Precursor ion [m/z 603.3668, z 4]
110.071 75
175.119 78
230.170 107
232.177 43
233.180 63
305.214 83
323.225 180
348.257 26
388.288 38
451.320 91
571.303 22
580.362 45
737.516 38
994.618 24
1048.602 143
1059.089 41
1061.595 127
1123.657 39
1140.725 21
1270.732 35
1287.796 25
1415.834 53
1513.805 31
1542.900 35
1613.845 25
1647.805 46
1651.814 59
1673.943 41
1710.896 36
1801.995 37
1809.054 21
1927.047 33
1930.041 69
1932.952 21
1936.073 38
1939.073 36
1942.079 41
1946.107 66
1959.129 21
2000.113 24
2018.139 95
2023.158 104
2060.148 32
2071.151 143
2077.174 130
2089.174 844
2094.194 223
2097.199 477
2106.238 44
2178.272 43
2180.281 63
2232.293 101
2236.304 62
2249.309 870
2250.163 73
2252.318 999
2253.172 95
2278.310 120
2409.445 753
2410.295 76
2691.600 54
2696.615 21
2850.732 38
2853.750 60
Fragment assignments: y1 (451.320), y2 (580.362), y4 (1140.725), y5 (1287.796), y8 (1673.943), b1 (737.516), b3 (994.618), b4 (1123.657), b5 (1270.732), whole tag (305.214)
Putative peptide: [TMTpro]-K[TMTpro]QEEFK[TMTpro]QEK[TMTpro], 90%
Formula: C84[13C]28H184N18[15N]8O30 | Share of listed intensity explained: 6% | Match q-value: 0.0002 | Source protein: Coiled-coil domain-containing protein 174 (Ccdc174, Q5PQS7) | Observed mass: 2409.438 Da | Order not shown by the fragments: Q2-E3, K6-Q7

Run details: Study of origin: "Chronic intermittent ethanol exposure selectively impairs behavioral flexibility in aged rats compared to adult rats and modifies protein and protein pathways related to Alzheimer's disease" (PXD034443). The sample is from Rattus norvegicus. Recorded for this sample: material: hippocampus; time: aged (70 weeks old at start); tmt mix: ethanol gavage and water gavage rats; fraction: 8. Cleavage enzyme: trypsin. Mass spectrometer used: Q Exactive HF.